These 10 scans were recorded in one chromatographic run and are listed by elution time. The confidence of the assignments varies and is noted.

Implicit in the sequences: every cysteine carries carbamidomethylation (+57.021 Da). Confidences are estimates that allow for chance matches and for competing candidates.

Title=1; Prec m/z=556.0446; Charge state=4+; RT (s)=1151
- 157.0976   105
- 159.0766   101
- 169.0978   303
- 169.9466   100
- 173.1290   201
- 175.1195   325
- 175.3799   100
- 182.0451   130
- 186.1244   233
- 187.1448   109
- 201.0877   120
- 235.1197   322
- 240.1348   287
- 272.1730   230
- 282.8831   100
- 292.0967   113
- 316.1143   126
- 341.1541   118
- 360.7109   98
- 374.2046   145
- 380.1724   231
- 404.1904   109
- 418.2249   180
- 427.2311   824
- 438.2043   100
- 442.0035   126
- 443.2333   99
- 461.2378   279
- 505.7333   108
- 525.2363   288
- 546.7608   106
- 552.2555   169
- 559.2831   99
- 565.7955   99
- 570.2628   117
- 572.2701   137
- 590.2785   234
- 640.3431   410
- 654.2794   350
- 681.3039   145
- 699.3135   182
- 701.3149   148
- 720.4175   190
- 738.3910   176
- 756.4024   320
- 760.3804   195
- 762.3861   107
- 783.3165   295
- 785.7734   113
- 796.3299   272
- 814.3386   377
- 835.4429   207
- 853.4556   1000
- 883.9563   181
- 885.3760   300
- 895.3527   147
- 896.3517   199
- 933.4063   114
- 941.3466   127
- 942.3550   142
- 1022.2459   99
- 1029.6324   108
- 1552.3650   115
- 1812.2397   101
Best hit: none found

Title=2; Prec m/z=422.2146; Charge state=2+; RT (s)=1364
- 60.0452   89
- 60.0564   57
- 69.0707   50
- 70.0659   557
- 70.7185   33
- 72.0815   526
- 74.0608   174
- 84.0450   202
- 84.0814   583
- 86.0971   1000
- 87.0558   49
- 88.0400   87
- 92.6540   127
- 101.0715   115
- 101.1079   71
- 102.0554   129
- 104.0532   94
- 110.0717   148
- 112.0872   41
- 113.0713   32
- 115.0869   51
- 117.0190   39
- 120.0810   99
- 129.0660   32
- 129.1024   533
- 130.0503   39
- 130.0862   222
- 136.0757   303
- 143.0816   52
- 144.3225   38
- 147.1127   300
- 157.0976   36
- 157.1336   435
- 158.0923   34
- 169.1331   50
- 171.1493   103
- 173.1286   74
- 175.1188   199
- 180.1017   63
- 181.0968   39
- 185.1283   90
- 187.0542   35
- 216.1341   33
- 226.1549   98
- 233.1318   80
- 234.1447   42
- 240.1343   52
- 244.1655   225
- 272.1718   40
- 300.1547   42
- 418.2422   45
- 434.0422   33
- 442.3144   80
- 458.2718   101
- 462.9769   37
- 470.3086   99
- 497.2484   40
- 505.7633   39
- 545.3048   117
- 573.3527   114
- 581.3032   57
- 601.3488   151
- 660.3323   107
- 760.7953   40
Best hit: none found

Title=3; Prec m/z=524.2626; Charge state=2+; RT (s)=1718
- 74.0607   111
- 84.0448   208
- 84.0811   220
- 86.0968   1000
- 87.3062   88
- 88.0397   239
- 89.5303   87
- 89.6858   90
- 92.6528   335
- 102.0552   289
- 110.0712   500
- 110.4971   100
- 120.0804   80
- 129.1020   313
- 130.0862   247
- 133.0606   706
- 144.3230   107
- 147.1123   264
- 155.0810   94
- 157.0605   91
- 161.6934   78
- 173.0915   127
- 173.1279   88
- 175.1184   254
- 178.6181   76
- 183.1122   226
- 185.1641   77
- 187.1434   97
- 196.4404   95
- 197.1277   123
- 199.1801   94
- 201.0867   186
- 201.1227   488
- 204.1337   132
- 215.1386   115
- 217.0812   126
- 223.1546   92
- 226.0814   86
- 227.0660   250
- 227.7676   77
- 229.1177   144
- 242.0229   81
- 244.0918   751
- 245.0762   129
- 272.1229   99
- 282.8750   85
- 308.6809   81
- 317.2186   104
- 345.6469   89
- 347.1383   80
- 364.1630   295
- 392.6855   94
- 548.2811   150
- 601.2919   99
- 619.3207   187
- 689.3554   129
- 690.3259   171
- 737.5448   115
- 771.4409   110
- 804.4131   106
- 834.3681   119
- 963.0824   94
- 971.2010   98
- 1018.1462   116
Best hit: unknown

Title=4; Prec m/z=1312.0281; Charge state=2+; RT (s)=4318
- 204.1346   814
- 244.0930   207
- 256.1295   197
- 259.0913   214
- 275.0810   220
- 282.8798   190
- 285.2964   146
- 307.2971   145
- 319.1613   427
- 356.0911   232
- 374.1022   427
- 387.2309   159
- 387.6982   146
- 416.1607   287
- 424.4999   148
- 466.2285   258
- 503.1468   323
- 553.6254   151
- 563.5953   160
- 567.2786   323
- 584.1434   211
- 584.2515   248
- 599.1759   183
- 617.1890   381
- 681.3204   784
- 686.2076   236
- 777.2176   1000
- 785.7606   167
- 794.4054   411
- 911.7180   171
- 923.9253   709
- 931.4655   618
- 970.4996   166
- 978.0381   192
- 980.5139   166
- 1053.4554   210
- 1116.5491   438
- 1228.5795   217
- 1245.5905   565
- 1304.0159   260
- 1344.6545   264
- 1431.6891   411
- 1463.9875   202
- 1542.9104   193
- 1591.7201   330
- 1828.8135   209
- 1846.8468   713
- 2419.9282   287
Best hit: no reliable match

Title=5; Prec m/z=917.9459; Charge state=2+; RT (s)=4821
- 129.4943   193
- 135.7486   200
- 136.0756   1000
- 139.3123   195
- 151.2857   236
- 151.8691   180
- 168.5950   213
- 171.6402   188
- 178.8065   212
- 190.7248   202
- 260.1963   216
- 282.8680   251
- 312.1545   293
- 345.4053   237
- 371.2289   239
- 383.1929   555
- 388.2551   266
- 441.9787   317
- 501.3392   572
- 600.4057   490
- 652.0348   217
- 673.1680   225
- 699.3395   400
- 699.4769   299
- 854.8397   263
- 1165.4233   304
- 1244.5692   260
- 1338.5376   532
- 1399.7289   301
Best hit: VHTDFVPSPYDTESLK
ID confidence: 40%
Explained peaks: 260.20 [y2] | 699.34 [b6] | 136.08 [immonium Y]

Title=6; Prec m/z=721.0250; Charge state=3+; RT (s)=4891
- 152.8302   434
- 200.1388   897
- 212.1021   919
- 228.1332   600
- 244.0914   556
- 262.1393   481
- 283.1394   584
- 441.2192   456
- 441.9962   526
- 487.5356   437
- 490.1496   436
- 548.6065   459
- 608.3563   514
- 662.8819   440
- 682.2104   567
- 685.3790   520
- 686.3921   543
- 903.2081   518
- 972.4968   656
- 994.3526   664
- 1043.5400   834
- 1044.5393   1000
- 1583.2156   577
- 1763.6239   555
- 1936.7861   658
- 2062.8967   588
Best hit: unassigned

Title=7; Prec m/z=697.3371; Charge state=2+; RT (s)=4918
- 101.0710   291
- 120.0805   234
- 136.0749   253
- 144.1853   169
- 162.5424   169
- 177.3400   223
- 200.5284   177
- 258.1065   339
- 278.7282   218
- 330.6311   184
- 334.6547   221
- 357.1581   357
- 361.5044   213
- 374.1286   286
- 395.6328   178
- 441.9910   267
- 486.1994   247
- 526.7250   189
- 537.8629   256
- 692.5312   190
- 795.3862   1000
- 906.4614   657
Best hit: unassigned

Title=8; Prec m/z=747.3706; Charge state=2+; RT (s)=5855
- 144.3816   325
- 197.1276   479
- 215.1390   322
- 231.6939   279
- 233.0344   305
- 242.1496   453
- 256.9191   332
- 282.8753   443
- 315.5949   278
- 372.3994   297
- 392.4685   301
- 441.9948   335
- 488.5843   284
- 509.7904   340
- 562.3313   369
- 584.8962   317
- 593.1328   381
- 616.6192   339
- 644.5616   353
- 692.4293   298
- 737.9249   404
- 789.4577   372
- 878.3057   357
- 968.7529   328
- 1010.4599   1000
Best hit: not identified

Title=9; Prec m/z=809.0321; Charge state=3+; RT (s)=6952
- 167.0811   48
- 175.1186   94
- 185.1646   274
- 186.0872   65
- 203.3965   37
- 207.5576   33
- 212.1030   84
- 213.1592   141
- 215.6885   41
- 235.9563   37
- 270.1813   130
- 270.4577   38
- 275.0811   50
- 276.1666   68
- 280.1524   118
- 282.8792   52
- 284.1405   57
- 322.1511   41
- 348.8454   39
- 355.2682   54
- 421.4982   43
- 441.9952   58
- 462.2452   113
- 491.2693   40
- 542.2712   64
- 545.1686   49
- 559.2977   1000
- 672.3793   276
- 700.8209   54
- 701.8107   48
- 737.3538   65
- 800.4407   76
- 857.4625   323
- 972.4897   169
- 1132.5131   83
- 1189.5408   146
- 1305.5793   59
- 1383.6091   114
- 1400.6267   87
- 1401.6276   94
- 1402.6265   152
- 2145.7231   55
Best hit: no reliable match

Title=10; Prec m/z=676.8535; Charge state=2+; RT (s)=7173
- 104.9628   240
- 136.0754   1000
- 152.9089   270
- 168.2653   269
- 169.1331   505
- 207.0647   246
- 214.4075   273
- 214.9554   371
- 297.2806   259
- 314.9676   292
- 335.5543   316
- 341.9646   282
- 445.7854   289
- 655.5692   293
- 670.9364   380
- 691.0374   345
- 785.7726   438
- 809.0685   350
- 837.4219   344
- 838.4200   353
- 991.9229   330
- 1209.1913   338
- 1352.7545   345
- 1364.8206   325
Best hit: no reliable match

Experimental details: Sampled organism(s): Sparus aurata. Sample details: material: skin mucus; treatment: hypoxia. The digestion used trypsin. Instrument: Q Exactive.